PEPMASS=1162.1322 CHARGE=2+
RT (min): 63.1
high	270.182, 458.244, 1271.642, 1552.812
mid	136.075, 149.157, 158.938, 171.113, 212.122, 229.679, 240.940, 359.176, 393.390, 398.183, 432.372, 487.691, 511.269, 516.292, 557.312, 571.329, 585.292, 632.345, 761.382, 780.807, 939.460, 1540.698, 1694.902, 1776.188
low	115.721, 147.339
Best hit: VAVVGMLTPAIPNWLEEGLWK (very likely, 90%)
Mods: none; Elemental formula: C110H171N25O28S; Calculated mass: 2322.2446 Da; Intensity explained: 50%; Cleavages seen: 7 of 20; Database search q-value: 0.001; Observed mass: 2322.250 Da; Order taken from the database: V1-A2, V4-M6, L7-T8, P9-I11, P12-L15, E17-K21
Interpreted peaks: 632.345 y5 | 761.382 y6 | 1271.642 y10 | 1552.812 y13 | 171.113 b2 | 270.182 b3 | 557.312 b6 | 398.183 internal-PNW | 511.269 internal-IPNW

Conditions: The material is from Prevotella intermedia ATCC 25611 = DSM 20706. Conditions of this sample: strain: ATCC 25611. Digested with trypsin. Note that the instrument was Orbitrap Fusion Lumos.